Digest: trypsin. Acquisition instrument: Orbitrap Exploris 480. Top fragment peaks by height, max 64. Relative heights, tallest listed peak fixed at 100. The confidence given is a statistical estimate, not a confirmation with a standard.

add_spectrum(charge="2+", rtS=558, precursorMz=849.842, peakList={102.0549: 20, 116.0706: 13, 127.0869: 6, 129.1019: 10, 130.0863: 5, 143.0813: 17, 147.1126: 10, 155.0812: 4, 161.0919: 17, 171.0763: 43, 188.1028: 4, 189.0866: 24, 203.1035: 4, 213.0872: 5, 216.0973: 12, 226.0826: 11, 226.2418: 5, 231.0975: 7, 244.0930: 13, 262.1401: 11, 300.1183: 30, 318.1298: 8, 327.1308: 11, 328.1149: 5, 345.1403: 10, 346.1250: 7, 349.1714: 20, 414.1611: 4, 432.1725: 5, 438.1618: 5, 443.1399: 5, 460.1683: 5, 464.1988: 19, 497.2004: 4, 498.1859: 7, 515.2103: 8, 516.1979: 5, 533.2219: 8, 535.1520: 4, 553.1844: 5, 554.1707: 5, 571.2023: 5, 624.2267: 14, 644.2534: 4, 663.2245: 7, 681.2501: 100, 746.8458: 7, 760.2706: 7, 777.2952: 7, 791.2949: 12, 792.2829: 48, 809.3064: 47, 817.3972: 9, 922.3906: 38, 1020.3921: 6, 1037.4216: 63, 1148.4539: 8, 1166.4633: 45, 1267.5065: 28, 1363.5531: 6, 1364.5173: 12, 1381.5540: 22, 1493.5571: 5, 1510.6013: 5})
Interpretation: STENTEDIQGC(cam)DSDK
Confidence in the match: 0.99
Modified residues: carbamidomethylation on C11; Elemental formula: C64H103N19O33S; Bond coverage: 13 of 14; Neutral mass: 1697.669 Da; Order taken from the database: S1-T2
Fragment assignments: 102.0549 (Imm-E) | 129.1019 (y1-H2O) | 130.0863 (y1-NH3) | 147.1126 (y1) | 161.0919 (a2) | 171.0763 (b2-H2O) | 188.1028 (internal NT-CO) | 189.0866 (b2) | 203.1035 (internal TE-CO) | 213.0872 (internal TE-H2O) | 216.0973 (internal NT) | 226.0826 (internal EN-H2O) | 231.0975 (internal TE) | 244.0930 (internal EN) | 262.1401 (y2) | 300.1183 (b3-H2O) | 318.1298 (b3) | 327.1308 (internal TEN-H2O) | 328.1149 (internal TED-H2O) | 345.1403 (internal TEN) | 346.1250 (internal TED) | 349.1714 (y3) | 414.1611 (b4-H2O) | 432.1725 (b4) | 460.1683 (internal NTED) | 464.1988 (y4) | 515.2103 (b5-H2O) | 516.1979 (b5-NH3) | 533.2219 (b5) | 624.2267 (y5) | 644.2534 (b6-H2O) | 681.2501 (y6) | 760.2706 (b7-NH3) | 777.2952 (b7) | 791.2949 (y7-H2O) | 792.2829 (y7-NH3) | 809.3064 (y7) | 922.3906 (y8) | 1020.3921 (y9-NH3) | 1037.4216 (y9) | 1148.4539 (y10-H2O) | 1166.4633 (y10) | 1267.5065 (y11) | 1363.5531 (y12-H2O) | 1364.5173 (y12-NH3) | 1381.5540 (y12) | 1493.5571 (y13-NH3) | 1510.6013 (y13)